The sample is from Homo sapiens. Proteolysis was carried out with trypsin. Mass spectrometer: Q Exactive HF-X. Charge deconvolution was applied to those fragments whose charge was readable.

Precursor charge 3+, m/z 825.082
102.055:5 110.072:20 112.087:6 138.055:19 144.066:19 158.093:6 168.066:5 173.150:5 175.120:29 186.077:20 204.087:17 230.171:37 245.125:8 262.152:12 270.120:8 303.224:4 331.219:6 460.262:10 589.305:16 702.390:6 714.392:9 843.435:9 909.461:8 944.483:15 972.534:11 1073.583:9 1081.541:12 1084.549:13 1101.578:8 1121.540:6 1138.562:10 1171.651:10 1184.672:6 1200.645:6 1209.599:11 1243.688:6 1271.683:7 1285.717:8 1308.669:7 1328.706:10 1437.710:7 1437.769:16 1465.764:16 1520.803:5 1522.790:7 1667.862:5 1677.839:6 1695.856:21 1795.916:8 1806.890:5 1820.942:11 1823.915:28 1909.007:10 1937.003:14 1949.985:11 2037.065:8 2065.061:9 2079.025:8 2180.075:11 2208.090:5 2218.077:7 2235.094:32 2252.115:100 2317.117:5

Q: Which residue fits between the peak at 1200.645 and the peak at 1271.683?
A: The spacing comes out at 71.038. That corresponds to alanine (A), residue mass 71.037.

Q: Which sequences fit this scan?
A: (tmt)-TEELNREVAGHTEQLQM(ox)SR (confident)

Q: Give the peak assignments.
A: 230.171: tag ion | 175.120: y1 | 1823.915: b14 | 1695.856: b13 | 110.072: Imm-H | 1437.769: a11 | 1465.764: b11 | 589.305: b3 | 944.483: y8-CH4SO | 1937.003: b15 | 1084.549: b7-NH3 | 1081.541: y9-CH4SO | 262.152: y2 | 1209.599: y11-CH4SO | 1949.985: y17-CH4SO | 1820.942: y16-CH4SO | 972.534: b6 | 1138.562: y10-CH4SO | 1909.007: a15 | 1328.706: b10 | 460.262: b2 | 843.435: y7-CH4SO | 2065.061: b16 | 714.392: y6-CH4SO | 1073.583: a7 | 1101.578: b7 | 1795.916: a14 | 2079.025: y18-CH4SO | 245.125: y2-NH3 | 2037.065: a16 | 1308.669: y12-CH4SO | 1271.683: b9 | 1437.710: y13-CH4SO | 112.087: Imm-R-NH3 | 1200.645: b8 | 1677.839: b13-H2O | 331.219: b1 | 158.093: y1-NH3 | 702.390: b4 | 1243.688: a9 | 1667.862: a13 | 102.055: Imm-E | 1806.890: b14-NH3 | 303.224: a1

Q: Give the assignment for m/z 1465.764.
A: It is b11 at m/z 1465.764: the first 11 residues (TEELNREVAGH), charge 1+.

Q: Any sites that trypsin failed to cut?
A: Missed sites: 1, after R6.